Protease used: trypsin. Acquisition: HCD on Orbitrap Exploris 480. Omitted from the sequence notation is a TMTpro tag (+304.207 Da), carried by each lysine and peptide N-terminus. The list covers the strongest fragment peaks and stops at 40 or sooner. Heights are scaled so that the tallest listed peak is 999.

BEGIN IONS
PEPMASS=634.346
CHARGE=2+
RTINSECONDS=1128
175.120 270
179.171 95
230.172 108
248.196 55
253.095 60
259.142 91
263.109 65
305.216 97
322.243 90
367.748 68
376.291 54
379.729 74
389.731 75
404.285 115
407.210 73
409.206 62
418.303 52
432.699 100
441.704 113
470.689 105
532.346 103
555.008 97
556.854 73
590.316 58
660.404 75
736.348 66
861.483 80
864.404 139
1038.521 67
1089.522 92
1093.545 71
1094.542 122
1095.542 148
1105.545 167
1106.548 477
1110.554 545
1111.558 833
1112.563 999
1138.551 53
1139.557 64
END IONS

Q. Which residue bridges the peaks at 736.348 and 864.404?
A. The distance between the peaks is 128.056, which fits the residue mass of glutamine (Q), 128.059.

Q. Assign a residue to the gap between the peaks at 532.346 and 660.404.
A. Spacing 128.058 -> glutamine (Q), residue mass 128.059.

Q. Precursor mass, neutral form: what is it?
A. The calculation (m/z − 1.00728) × 2 returns 1266.677 Da.

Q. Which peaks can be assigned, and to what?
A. 175.120 [y1]; 259.142 [y2-NH3]; 305.216 [tag ion]; 376.291 [a1]; 404.285 [b1]; 407.210 [y3]; 532.346 [b2]; 660.404 [b3]; 736.348 [y6]; 861.483 [b5]; 864.404 [y7]

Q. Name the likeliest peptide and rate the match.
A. VQQSNMTR
Estimated probability: 99%